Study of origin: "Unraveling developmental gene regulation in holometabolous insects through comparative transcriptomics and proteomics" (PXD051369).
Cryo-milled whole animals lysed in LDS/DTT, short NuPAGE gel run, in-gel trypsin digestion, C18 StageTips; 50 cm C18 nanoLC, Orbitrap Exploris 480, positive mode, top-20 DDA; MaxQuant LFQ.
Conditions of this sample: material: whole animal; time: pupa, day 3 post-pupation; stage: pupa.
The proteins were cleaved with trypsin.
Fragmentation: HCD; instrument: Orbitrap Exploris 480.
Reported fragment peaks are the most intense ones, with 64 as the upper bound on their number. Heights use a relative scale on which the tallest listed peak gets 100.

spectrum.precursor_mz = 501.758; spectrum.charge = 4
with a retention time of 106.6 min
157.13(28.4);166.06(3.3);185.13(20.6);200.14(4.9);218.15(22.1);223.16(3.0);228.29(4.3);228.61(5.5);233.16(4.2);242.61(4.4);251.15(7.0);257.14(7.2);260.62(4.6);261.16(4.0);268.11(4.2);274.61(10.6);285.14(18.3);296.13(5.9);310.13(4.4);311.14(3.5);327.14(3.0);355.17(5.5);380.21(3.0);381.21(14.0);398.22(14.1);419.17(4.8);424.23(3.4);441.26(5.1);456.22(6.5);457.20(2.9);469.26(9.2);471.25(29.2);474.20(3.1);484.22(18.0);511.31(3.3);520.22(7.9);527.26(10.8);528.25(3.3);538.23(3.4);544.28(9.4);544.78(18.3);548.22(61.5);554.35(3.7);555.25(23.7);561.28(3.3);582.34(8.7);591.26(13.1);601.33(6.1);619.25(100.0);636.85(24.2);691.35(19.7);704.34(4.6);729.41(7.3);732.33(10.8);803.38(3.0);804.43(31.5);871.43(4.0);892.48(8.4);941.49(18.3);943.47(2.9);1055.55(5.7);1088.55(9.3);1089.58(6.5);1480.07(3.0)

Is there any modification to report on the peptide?
Yes (oxidation on M1).

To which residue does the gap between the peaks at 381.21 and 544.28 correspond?
The residue matching the gap of 163.07 is tyrosine (Y), residue mass 163.06.

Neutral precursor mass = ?
Applying (m/z − 1.00728) × 4 yields 2003.003 Da.

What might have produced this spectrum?
1. M[Oxidation]RDEAIALFHLFYYAK - very high, 99%

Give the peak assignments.
157.13 -> int AI-CO, 185.13 -> int AI, 200.14 -> y2-H2O, 218.15 -> y2, 223.16 -> int HL-CO, 233.16 -> int LF-CO, 251.15 -> int HL, 257.14 -> int FH-CO, 261.16 -> int LF, 274.61 -> b4 2+, 285.14 -> int FH, 310.13 -> b5 2+, 311.14 -> int FY, 355.17 -> b3-CH4SO, 381.21 -> y3, 398.22 -> int LFH, 419.17 -> b3, 424.23 -> int LFY, 469.26 -> int ALFH, 471.25 -> y7 2+, 474.20 -> int FYY, 484.22 -> b4-CH4SO, 511.31 -> int LFHL, 520.22 -> a4, 544.28 -> y4, 544.78 -> y8 2+, 548.22 -> b4, 555.25 -> b5-CH4SO, 561.28 -> int HLFY, 591.26 -> a5, 601.33 -> y9 2+, 619.25 -> b5, 636.85 -> y10 2+, 691.35 -> y5, 704.34 -> a6, 732.33 -> b6, 803.38 -> b7, 804.43 -> y6, 941.49 -> y7, 1088.55 -> y8

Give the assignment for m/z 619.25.
Ion b5 is the peak at m/z 619.25: the first 5 residues (MRDEA), charge 1+.

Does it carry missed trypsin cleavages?
Missed sites: 1, after R2.

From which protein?
Arylphorin (733005, Q1HPP4), residues 104 to 119.

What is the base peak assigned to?
m/z 619.25 is b5: the first 5 residues (MRDEA), charge 1+.